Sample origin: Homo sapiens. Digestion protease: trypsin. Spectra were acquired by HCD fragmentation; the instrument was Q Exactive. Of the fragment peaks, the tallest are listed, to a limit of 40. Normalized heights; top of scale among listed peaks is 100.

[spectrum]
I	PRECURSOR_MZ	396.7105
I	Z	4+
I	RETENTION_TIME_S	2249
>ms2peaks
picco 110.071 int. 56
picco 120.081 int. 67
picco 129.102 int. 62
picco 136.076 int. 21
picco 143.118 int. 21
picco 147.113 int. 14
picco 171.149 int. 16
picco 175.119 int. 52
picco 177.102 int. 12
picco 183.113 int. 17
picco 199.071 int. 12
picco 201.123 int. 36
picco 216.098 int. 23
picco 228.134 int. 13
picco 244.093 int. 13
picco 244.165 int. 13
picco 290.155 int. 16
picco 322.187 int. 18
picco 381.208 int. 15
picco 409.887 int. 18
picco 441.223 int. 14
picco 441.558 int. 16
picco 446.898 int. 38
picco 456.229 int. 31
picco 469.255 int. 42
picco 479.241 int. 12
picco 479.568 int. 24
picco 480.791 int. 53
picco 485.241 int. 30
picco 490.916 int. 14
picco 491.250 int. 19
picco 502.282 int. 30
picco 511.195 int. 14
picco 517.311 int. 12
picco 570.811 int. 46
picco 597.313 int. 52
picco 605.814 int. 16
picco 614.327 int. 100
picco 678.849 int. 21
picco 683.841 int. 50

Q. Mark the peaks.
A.
m/z 614.327: y9 2+
m/z 120.081: F immonium
m/z 110.071: H immonium
m/z 175.119: y1
m/z 597.313: y4
m/z 570.811: y8 2+
m/z 469.255: y3
m/z 502.282: y7 2+
m/z 216.098: int NE-CO
m/z 678.849: y10 2+
m/z 491.250: y11 3+ 13C
m/z 409.887: y9 3+
m/z 322.187: y2
m/z 605.814: y9-NH3 2+
m/z 490.916: y11 3+
m/z 228.134: b2
m/z 244.093: int NE

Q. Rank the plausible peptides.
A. LNESHRLHQFFR
Estimated confidence: firm, 99%

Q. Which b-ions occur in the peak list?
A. b2.

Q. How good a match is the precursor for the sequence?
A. Taking 396.7102 as the calculated m/z, the error equals +0.8 ppm.

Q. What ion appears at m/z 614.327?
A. That's y9 2+ at m/z 614.327, in other words the last 9 residues (SHRLHQFFR), charge 2+.

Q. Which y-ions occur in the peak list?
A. y1, y2, y3, y4, y7, y8, y9, y10 and y11.